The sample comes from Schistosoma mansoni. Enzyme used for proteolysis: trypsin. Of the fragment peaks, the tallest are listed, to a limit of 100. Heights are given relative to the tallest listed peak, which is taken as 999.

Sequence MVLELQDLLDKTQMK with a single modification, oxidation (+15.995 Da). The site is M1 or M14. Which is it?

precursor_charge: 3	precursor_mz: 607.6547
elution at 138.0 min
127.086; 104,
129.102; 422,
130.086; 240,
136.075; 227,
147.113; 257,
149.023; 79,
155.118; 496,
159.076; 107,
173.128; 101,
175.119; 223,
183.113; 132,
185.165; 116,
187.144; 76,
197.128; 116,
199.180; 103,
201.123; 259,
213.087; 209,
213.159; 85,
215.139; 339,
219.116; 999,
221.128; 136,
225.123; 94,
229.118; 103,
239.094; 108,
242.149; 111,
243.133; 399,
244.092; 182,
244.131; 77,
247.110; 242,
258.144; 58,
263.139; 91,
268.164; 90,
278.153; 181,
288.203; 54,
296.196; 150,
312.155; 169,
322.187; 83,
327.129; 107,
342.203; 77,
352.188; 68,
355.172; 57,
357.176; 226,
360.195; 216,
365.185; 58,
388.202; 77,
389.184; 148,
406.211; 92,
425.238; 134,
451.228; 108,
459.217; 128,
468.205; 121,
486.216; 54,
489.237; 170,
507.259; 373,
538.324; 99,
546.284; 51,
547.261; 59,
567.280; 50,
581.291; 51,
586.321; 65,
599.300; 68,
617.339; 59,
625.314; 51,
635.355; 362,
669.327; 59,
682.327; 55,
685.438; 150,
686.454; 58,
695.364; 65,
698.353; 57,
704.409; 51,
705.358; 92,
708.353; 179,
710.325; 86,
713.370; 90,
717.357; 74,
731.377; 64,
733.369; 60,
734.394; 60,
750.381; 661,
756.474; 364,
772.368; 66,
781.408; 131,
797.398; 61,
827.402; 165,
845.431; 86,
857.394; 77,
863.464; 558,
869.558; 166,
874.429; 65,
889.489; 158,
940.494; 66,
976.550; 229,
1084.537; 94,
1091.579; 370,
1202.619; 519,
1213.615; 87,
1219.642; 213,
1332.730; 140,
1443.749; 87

The position is M1, as in M(+15.99)VLELQDLLDKTQMK. Fits M1, not M14: y4 at 507.259, y6 at 750.381 and y7 at 863.464.

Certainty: 0.99
Identified fragments: 129.102: y1-H2O, 130.086: y1-NH3, 147.113: y1, 183.113: b2-CH4SO, 185.165: internal VL-CO, 201.123: internal DL-CO, 213.159: internal VL, 215.139: internal LE-CO, 219.116: a2, 225.123: internal LE-H2O, 229.118: internal DL, 242.149: internal LQ, 243.133: internal LE, 244.092: internal QD, 244.131: internal DK, 247.110: b2, 278.153: y2, 296.196: b3-CH4SO, 342.203: internal VLE, 357.176: internal LQD, 360.195: b3, 388.202: y3-H2O, 389.184: y3-NH3, 406.211: y3, 425.238: b4-CH4SO, 486.216: internal ELQD, 489.237: b4, 507.259: y4, 538.324: b5-CH4SO, 586.321: precursor-CH4SO+++, 617.339: y5-H2O, 635.355: y5, 731.377: y12++, 750.381: y6, 781.408: b7-CH4SO, 827.402: b7-H2O, 863.464: y7, 976.550: y8, 1091.579: y9, 1202.619: y10-NH3, 1219.642: y10, 1332.730: y11, 1443.749: y12-H2O